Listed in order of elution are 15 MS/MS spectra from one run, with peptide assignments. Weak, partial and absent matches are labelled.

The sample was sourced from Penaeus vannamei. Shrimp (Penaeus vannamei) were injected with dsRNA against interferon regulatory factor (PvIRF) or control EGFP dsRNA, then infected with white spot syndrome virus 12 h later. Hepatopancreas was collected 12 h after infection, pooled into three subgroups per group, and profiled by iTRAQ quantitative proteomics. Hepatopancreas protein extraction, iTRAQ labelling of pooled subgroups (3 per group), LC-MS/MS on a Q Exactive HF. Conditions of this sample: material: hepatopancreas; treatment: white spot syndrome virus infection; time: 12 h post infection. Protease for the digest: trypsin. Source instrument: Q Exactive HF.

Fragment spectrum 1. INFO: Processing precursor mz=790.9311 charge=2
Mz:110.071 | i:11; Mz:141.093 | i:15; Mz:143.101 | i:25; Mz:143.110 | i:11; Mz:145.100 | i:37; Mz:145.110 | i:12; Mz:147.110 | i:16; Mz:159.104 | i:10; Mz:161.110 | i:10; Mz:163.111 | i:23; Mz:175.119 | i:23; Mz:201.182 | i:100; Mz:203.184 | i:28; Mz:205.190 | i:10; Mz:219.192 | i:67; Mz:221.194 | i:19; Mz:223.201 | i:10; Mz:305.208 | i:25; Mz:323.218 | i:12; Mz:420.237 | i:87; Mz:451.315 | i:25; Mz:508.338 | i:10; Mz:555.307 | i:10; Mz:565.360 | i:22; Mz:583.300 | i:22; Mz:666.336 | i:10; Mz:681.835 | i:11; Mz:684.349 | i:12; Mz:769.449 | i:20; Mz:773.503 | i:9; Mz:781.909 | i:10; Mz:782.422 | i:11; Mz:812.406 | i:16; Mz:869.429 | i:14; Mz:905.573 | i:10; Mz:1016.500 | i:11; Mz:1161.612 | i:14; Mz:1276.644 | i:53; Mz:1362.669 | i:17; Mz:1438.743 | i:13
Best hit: [iTRAQ8plex]-DYTQGFGGK[iTRAQ8plex]
Confidence: very strong
Close rivals: none found
Fragment matches:
420.237: b1
451.315: y1
508.338: y2
555.307: a2
565.360: y3
583.300: b2
666.336: b3-18
684.349: b3
769.449: y5
782.422: parent-17^2+
812.406: b4
869.429: b5
1016.500: b6
1161.612: y8

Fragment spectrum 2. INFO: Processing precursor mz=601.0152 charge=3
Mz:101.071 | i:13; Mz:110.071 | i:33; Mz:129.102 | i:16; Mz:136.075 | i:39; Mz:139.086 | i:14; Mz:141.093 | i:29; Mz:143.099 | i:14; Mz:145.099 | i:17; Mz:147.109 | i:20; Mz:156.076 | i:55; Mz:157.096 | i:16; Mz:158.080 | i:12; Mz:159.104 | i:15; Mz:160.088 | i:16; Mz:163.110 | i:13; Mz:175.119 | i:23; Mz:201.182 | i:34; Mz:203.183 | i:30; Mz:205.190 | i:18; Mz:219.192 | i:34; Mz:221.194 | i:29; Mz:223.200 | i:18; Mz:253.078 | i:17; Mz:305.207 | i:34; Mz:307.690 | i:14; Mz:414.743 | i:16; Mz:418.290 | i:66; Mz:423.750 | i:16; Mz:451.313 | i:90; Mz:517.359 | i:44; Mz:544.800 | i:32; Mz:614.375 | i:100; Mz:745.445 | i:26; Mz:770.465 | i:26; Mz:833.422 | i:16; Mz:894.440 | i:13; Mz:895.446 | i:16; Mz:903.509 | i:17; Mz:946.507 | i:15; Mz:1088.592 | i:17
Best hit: [iTRAQ8plex]-IVGGNTGQGVYK[iTRAQ8plex]
Confidence: very strong
Close rivals: none found
Fragment matches:
101.071: immonium Q
129.102: internal-VG-28
136.075: immonium Y
157.096: internal-VG
305.207: tag ion
307.690: y2^2+
418.290: b1
451.313: y1
517.359: b2
614.375: y2
745.445: b5
770.465: y4
903.509: b7
1088.592: b9

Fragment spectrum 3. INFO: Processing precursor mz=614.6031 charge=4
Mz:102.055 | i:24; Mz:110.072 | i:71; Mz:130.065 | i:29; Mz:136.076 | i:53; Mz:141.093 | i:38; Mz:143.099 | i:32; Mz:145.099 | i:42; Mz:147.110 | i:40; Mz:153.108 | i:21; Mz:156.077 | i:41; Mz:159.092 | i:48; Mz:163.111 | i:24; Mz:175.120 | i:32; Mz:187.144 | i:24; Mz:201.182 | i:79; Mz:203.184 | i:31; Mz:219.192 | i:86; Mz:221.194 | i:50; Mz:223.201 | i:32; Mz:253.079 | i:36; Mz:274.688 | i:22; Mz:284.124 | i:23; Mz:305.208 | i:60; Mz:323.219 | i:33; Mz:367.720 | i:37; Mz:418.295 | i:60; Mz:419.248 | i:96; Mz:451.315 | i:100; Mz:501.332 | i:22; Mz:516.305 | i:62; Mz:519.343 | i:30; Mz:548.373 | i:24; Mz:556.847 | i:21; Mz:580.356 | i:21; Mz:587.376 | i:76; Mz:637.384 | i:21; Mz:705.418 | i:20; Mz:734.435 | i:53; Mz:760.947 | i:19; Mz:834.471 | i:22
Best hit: [iTRAQ8plex]-LTWETPK[iTRAQ8plex]EQPGEK[iTRAQ8plex]
Confidence: very strong
Close rivals: none found
Fragment matches:
102.055: immonium E
159.092: immonium W
284.124: internal-PGE
367.720: y4^2+
418.295: b1
451.315: y1
501.332: b2-18
519.343: b2
580.356: y2
637.384: y3
705.418: b3
734.435: y4
760.947: y8^2+
834.471: b4

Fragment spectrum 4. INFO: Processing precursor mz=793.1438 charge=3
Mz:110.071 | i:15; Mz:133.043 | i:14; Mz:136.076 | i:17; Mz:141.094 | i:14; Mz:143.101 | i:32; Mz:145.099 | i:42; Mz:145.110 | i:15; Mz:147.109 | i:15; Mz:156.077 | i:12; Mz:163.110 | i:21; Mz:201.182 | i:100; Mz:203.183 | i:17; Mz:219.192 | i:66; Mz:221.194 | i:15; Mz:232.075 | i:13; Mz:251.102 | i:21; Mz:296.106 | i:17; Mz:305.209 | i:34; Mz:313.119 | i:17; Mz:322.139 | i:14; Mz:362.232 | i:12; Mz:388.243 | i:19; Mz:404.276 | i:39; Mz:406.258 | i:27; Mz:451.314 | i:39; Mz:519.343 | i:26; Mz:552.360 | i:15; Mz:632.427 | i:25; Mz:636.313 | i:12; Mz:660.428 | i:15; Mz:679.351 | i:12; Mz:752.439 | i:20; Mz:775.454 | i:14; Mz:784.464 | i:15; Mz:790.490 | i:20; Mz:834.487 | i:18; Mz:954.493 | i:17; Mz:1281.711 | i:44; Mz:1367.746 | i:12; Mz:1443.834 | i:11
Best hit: [iTRAQ8plex]-VIEEGPEPK[iTRAQ8plex]PELK[iTRAQ8plex]
Confidence: strong
Close rivals: none found
Fragment matches:
305.209: tag ion
404.276: b1
451.314: y1
660.428: y6^2+
775.454: b4
790.490: y4
834.487: b10-17^2+

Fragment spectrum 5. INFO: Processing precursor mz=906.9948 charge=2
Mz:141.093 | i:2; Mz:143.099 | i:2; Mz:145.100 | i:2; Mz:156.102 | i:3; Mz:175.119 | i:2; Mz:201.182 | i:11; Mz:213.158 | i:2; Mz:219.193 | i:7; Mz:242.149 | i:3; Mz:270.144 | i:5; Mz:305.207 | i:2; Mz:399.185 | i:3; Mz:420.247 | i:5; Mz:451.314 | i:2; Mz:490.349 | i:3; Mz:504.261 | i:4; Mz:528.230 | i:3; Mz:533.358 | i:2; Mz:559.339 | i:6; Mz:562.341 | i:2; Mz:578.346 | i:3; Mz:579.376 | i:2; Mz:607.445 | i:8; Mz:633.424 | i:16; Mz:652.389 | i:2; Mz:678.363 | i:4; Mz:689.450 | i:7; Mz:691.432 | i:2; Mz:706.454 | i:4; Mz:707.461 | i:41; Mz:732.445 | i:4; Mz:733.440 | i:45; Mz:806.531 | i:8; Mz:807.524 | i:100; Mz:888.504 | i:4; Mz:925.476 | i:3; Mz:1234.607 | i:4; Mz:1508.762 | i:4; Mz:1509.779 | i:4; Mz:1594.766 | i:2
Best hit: [Acetyl]-AGVEEAIGRPPDQK[iTRAQ8plex]
Confidence: strong
Close rivals: none found
Fragment matches:
242.149: a3
270.144: b3
399.185: b4
451.314: y1
528.230: b5
562.341: y2-17
579.376: y2
888.504: y5
925.476: b9
1234.607: b12

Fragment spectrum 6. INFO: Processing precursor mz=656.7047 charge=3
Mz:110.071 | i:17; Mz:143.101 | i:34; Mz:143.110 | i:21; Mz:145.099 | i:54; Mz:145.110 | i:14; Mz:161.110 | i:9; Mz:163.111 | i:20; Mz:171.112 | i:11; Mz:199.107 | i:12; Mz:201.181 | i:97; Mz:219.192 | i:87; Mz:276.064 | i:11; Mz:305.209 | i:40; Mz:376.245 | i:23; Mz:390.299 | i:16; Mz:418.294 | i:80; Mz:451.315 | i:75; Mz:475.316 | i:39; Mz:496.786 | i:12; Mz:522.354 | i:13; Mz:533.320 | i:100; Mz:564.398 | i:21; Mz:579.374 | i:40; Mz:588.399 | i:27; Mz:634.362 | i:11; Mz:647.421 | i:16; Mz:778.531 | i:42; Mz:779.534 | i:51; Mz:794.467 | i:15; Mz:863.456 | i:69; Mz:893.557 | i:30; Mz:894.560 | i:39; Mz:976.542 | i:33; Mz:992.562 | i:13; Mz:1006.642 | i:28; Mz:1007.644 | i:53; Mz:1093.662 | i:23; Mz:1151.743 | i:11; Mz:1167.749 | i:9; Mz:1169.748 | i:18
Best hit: [iTRAQ8plex]-AVIC[Carbamidomethyl]DLPTSQGAK[iTRAQ8plex]
Confidence: very strong
Close rivals: none found
Fragment matches:
305.209: tag ion
376.245: b1
451.315: y1
475.316: b2
496.786: y7^2+
522.354: y2
579.374: y3
588.399: b3
794.467: y5
863.456: b5
976.542: b6
992.562: y7

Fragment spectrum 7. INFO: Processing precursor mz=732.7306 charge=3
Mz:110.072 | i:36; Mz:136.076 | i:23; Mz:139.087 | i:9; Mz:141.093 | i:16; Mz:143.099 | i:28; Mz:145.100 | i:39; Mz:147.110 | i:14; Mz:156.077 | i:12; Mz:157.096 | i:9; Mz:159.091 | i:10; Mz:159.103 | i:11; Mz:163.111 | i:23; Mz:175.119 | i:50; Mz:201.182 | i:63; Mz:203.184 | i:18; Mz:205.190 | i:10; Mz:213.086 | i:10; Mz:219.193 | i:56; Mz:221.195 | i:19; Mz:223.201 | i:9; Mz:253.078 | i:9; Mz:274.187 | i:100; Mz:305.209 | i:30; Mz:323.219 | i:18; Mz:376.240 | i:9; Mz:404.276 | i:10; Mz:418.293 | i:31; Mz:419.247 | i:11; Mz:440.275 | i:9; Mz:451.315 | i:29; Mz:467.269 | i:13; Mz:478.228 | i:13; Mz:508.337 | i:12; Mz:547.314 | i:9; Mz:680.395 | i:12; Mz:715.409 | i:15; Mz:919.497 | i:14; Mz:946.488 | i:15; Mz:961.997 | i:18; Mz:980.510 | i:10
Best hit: [iTRAQ8plex]-LFDK[iTRAQ8plex]NHEEWDVR
Confidence: strong
Close rivals: none found
Fragment matches:
110.072: immonium H
159.091: immonium W
175.119: y1
274.187: y2
418.293: b1
680.395: b3
961.997: b10^2+

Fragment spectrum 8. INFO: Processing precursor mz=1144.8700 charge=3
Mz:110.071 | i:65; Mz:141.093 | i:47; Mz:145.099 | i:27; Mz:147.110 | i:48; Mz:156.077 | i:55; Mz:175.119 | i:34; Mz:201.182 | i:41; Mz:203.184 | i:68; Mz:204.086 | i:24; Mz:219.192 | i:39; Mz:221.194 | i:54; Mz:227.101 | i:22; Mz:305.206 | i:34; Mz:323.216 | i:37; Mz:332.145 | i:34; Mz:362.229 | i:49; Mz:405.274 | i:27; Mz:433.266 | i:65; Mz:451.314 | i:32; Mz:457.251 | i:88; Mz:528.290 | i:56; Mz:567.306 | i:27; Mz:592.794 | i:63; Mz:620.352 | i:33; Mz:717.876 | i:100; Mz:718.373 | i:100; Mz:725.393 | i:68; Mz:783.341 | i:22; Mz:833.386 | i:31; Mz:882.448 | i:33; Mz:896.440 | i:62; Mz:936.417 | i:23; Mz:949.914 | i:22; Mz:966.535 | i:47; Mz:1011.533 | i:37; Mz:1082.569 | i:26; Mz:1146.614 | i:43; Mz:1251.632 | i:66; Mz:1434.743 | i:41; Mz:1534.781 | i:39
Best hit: [iTRAQ8plex]-FDSAGNPGDSIVSC[Carbamidomethyl]DGDPPSAAGGGAGAIAPQGR
Confidence: weak
Close rivals: none found
Fragment matches:
175.119: y1
457.251: y4
528.290: y5
567.306: b2
717.876: y17^2+
718.373: y17^2+ M+1
896.440: b6
1011.533: y12
1082.569: y13
1434.743: y17

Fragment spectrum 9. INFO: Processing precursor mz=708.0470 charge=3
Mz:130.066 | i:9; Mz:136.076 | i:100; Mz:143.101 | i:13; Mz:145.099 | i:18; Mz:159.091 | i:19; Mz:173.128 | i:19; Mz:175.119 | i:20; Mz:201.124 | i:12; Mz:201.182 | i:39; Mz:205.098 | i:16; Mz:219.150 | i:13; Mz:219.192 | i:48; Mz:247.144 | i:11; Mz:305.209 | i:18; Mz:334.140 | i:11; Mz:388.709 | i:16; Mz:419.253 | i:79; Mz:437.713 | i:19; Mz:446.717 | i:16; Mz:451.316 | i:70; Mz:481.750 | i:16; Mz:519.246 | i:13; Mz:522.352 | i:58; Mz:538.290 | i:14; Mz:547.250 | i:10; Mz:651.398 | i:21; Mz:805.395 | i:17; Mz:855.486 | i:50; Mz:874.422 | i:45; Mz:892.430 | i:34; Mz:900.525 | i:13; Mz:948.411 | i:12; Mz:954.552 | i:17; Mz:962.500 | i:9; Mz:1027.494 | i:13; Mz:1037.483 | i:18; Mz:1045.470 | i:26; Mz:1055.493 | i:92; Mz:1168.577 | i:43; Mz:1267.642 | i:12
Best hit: [iTRAQ8plex]-NPSSDSYIVFGEAK[iTRAQ8plex]
Confidence: very strong
Close rivals: none found
Fragment matches:
136.076: immonium Y
205.098: internal-FG
219.150: internal-VF-28
247.144: internal-VF
305.209: tag ion
334.140: internal-FGE
419.253: b1
451.316: y1
522.352: y2
651.398: y3
805.395: b5
855.486: y5
874.422: b6-18
892.430: b6
954.552: y6
1027.494: a7
1037.483: b7-18
1055.493: b7
1168.577: b8
1267.642: b9

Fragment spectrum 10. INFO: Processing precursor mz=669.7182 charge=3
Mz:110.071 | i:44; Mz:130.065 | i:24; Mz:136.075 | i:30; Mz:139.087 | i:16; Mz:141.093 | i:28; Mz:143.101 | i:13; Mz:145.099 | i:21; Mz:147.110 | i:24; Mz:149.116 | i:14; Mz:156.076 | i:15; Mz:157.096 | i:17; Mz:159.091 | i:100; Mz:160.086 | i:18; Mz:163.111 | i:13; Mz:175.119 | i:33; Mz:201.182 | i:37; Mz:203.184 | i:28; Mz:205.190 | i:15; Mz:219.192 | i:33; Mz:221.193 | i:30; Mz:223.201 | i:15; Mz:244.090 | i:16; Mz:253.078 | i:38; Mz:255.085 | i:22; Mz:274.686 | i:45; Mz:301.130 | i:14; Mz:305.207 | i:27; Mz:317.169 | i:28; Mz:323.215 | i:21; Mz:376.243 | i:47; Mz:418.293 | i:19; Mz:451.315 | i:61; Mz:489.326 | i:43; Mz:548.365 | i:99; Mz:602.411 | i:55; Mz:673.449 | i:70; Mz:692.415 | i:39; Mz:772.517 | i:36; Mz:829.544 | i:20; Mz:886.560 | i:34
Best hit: [iTRAQ8plex]-AILAVGGWNEGSPK[iTRAQ8plex]
Confidence: very strong
Close rivals: none found
Fragment matches:
157.096: internal-VG
159.091: immonium W
244.090: internal-NE
274.686: y2^2+
305.207: tag ion
376.243: b1
451.315: y1
489.326: b2
548.365: y2
602.411: b3
673.449: b4
692.415: y4
772.517: b5
829.544: b6
886.560: b7

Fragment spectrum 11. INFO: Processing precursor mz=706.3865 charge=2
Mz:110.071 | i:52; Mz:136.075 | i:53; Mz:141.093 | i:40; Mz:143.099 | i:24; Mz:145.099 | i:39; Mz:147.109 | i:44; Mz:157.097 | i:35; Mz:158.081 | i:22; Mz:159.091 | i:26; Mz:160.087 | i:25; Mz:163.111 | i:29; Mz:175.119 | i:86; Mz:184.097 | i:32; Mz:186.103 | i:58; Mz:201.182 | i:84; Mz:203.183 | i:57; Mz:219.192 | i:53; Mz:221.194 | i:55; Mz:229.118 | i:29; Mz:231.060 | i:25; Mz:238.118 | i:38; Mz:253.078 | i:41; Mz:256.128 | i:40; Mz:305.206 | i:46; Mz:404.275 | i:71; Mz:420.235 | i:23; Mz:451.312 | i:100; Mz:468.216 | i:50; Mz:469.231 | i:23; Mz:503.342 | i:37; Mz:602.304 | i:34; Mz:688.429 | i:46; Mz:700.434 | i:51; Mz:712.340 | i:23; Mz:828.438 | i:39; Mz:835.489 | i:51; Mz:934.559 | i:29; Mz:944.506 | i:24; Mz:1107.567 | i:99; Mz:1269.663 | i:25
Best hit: [iTRAQ8plex]-YEDAVELIR
Confidence: strong
Close rivals: none found
Fragment matches:
136.075: immonium Y
175.119: y1
700.434: y6
712.340: b3
944.506: y8

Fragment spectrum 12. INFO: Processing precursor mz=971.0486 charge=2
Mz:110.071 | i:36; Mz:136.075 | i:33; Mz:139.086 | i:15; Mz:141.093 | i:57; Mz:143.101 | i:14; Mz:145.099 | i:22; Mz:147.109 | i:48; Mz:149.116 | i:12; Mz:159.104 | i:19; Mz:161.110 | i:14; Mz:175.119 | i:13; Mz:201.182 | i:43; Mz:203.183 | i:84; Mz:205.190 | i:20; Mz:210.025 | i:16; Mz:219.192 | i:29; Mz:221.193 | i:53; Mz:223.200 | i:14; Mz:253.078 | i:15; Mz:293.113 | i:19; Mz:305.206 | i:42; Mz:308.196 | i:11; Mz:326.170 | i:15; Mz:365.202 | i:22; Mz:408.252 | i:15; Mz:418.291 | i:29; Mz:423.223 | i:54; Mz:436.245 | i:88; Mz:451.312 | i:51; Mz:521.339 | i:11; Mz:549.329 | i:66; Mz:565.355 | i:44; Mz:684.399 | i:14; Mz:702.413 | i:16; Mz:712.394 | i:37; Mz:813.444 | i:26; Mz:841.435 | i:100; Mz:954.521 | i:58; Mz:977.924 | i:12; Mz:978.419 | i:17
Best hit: [iTRAQ8plex]-LNEC[Carbamidomethyl]LDTILNK[iTRAQ8plex]
Confidence: strong
Close rivals: none found
Fragment matches:
418.291: b1
451.312: y1
565.355: y2

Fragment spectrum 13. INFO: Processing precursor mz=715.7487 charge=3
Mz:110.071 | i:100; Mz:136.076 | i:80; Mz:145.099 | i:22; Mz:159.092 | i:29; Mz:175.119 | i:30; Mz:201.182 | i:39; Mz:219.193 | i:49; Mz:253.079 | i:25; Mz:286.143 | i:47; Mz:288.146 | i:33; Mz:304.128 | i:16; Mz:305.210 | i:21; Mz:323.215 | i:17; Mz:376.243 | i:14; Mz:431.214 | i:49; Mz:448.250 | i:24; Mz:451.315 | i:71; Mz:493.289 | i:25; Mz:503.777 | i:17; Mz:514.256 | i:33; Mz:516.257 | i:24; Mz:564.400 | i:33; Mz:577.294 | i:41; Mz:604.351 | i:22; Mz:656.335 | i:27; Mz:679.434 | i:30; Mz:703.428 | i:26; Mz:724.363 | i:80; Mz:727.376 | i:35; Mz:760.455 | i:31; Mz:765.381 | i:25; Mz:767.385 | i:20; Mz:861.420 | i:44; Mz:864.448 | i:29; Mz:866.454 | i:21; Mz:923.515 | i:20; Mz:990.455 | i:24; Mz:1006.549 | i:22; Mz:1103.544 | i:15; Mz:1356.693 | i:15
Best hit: [iTRAQ8plex]-STPIGYTIESLDLK[iTRAQ8plex]
Confidence: very strong
Close rivals: none found
Fragment matches:
136.076: immonium Y
305.210: tag ion
431.214: internal-TIES
451.315: y1
493.289: b2
564.400: y2
679.434: y3
703.428: b4
760.455: b5
923.515: b6
1006.549: b7-18

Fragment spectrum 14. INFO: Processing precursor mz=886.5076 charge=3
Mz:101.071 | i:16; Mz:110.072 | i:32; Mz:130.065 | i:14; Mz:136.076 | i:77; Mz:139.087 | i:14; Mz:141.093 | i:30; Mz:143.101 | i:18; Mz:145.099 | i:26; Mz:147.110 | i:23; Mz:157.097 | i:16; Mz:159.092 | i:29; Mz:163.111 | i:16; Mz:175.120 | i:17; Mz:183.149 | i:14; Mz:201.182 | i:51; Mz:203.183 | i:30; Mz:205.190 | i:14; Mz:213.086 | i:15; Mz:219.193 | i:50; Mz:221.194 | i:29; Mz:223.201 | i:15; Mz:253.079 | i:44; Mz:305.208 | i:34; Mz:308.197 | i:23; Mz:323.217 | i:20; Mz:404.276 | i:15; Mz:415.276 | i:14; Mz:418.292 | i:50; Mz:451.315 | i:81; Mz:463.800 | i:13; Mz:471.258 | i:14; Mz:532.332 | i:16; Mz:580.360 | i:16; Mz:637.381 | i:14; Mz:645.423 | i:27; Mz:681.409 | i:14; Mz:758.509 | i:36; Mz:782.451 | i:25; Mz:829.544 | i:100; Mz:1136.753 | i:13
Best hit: [iTRAQ8plex]-INLIAPPLYVM[Oxidation]TTQTTEK[iTRAQ8plex]
Confidence: very strong
Close rivals: none found
Fragment matches:
101.071: immonium Q
136.076: immonium Y
308.197: internal-PPL
418.292: b1
451.315: y1
471.258: internal-PPLY
532.332: b2
580.360: y2
645.423: b3
681.409: y3
758.509: b4
782.451: y4
829.544: b5
1136.753: b8

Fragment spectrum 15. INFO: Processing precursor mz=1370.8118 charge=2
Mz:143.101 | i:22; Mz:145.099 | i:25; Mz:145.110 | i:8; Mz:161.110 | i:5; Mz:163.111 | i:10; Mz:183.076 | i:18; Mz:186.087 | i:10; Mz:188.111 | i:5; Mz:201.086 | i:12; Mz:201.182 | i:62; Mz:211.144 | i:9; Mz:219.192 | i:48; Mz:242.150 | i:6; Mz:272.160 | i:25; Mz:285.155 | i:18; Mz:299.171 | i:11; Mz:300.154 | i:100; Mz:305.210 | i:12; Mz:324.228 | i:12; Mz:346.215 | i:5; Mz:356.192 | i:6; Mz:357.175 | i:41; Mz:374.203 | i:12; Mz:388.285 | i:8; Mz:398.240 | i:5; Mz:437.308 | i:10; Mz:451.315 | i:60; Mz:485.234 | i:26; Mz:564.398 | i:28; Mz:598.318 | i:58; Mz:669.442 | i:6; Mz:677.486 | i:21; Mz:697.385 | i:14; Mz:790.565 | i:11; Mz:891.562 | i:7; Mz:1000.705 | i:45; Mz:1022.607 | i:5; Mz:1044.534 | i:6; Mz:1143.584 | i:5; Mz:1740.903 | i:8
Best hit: [Acetyl]-SAVGQLVFDEYGK[iTRAQ8plex]PIIILK[iTRAQ8plex]
Confidence: very strong
Close rivals: none found
Fragment matches:
183.076: b2-18
186.087: internal-GQ
201.086: b2
211.144: internal-PI
242.150: internal-QL
272.160: a3
285.155: internal-VGQ
299.171: internal-GQL
300.154: b3
305.210: tag ion
324.228: internal-PII
356.192: internal-AVGQ
357.175: b4
398.240: internal-VGQL
437.308: internal-PIII
451.315: y1
485.234: b5
564.398: y2
598.318: b6
677.486: y3
697.385: b7
790.565: y4
891.562: y10^2+
1000.705: y6
1022.607: y12^2+
1740.903: b13